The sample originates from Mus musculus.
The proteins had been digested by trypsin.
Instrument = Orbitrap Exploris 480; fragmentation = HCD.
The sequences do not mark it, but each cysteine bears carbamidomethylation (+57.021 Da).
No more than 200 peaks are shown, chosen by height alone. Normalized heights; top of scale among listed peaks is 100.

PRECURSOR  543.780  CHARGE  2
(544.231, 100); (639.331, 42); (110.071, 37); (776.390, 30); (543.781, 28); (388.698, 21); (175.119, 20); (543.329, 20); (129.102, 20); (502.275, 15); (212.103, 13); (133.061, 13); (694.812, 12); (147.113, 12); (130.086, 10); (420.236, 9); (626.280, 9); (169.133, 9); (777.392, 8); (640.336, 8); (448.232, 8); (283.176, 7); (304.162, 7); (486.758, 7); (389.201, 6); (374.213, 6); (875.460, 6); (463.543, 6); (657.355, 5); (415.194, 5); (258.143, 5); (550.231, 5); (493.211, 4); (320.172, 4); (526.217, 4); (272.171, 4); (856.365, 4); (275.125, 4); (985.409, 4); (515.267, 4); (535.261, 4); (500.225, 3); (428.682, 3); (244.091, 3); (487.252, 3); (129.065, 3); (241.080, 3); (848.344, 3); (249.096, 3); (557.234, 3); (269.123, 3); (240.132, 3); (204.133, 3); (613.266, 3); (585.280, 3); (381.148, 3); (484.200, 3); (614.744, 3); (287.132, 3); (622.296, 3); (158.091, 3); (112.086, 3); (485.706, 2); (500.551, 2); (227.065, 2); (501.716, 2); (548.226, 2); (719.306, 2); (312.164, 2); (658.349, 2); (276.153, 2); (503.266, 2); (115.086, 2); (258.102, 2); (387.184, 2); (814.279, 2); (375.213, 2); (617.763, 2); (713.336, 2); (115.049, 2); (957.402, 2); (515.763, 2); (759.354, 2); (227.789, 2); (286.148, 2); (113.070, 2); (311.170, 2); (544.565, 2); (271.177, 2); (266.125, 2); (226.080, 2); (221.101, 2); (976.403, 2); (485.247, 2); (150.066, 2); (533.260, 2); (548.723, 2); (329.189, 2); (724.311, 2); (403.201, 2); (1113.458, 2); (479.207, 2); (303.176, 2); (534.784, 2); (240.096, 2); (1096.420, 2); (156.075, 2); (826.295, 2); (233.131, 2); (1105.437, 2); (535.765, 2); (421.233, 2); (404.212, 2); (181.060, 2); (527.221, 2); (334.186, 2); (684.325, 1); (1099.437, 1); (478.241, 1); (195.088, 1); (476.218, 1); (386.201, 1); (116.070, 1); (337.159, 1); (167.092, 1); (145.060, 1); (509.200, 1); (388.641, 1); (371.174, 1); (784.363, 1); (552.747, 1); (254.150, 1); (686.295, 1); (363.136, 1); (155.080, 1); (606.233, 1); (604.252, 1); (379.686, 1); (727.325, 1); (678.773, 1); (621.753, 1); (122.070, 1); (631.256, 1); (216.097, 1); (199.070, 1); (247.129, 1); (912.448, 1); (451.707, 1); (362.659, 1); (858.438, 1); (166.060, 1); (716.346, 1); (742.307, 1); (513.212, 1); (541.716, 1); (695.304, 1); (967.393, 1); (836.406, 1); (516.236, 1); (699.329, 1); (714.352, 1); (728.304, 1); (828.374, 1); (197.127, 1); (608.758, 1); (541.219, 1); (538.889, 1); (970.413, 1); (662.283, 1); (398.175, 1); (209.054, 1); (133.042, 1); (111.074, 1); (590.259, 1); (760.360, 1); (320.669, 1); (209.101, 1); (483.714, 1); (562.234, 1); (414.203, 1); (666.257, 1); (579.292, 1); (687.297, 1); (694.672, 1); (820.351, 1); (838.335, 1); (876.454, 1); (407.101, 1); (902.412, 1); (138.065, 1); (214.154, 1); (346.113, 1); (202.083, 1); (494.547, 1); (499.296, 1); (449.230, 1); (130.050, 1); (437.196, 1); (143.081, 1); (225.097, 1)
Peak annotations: [(110.071, "immonium H"), (111.074, "immonium H isotope"), (112.086, "immonium R-NH3"), (115.049, "b2"), (155.080, "int(GP)"), (158.091, "y1-NH3"), (169.133, "int(PV-CO)"), (175.119, "y1"), (197.127, "int(PV)"), (212.103, "b3"), (247.129, "int(HH-CO)"), (254.150, "int(GPV)"), (266.125, "int(HQ)"), (275.125, "int(HH)"), (283.176, "a4"), (286.148, "y2-NH3"), (303.176, "y2"), (311.170, "b4"), (320.172, "y5^2"), (334.186, "int(PVH)"), (337.159, "int(HQA)"), (374.213, "y3"), (375.213, "y3 isotope"), (388.698, "y6^2"), (389.201, "y6^2 isotope"), (420.236, "a5"), (448.232, "b5"), (478.241, "y8-NH3^2"), (485.247, "y4-NH3"), (486.758, "y8^2"), (502.275, "y4"), (515.267, "y9^2"), (534.784, "prec-H2O^2"), (535.261, "prec-NH3^2"), (535.765, "prec-NH3^2 isotope"), (543.781, "prec^2"), (585.280, "b6"), (622.296, "y5-NH3"), (639.331, "y5"), (640.336, "y5 isotope"), (713.336, "b7"), (759.354, "y6-NH3"), (760.360, "y6-NH3 isotope"), (776.390, "y6"), (777.392, "y6 isotope"), (858.438, "y7-NH3"), (875.460, "y7"), (912.448, "b9")]
Suggested sequence: GGPVHHQAQR (high)
Formula: C45H71N19O13; Theoretical neutral mass: 1085.5479 Da; Matched intensity: 42%; Bond coverage: 9 of 9; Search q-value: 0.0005; Protein: ELAV-like protein 1 (Elavl1, P70372); Protein's organism: Mus musculus; Peptide ends: one end was not made by the enzyme; Stretches of unproven order: none